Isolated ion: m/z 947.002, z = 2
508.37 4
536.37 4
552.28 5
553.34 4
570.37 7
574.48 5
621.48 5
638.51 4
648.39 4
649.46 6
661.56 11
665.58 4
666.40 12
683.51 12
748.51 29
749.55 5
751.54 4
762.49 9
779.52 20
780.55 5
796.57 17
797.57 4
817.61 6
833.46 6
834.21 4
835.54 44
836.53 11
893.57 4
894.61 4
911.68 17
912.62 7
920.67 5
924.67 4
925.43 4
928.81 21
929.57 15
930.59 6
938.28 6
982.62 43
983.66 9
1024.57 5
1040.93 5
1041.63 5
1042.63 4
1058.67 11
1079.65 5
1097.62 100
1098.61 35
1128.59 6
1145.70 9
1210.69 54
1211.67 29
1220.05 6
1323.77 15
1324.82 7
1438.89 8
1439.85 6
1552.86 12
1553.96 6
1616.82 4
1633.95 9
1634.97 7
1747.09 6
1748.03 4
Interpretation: LNLNDLLDFSSSTNVLK - firm, 99%
Modified residues: none | Calculated monoisotopic mass: 1891.9891 Da | Share of listed intensity explained: 84% | Bond coverage: 13 of 16 | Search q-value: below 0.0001 | Precursor neutral mass: 1891.989 Da
Peak labels: 552.28 is b(5)-H2O+ | 570.37 is b(5)+ | 574.48 is y(5)+ | 661.56 is y(6)+ | 665.58 is b(6)-H2O+ | 666.40 is b(6)-NH3+ | 683.51 is b(6)+ | 748.51 is y(7)+ | 749.55 is y(7)+ iso1 | 779.52 is b(7)-NH3+ | 780.55 is b(7)-NH3+ iso1 | 796.57 is b(7)+ | 797.57 is b(7)+ iso1 | 817.61 is y(8)-H2O+ | 833.46 is y(15)++ | 835.54 is y(8)+ | 836.53 is y(8)+ iso1 | 893.57 is b(8)-H2O+ | 894.61 is b(8)-NH3+ | 911.68 is b(8)+ | 912.62 is b(8)+ iso1 | 938.28 is parent-H2O++ | 982.62 is y(9)+ | 983.66 is y(9)+ iso1 | 1041.63 is b(9)-NH3+ | 1042.63 is b(9)-NH3+ iso1 | 1058.67 is b(9)+ | 1079.65 is y(10)-H2O+ | 1097.62 is y(10)+ | 1098.61 is y(10)+ iso1 | 1128.59 is b(10)-NH3+ | 1145.70 is b(10)+ | 1210.69 is y(11)+ | 1211.67 is y(11)+ iso1 | 1323.77 is y(12)+ | 1324.82 is y(12)+ iso1 | 1438.89 is y(13)+ | 1439.85 is y(13)+ iso1 | 1552.86 is y(14)+ | 1553.96 is y(14)+ iso1 | 1616.82 is b(15)-NH3+ | 1633.95 is b(15)+ | 1634.97 is b(15)+ iso1 | 1747.09 is b(16)+ | 1748.03 is b(16)+ iso1

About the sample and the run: The study's record names Bathymodiolus thermophilus and Bathymodiolus azoricus. Conditions of this sample: material: gill tissue. Digestion was done with trypsin. Fragment tolerance: 0.5 m/z.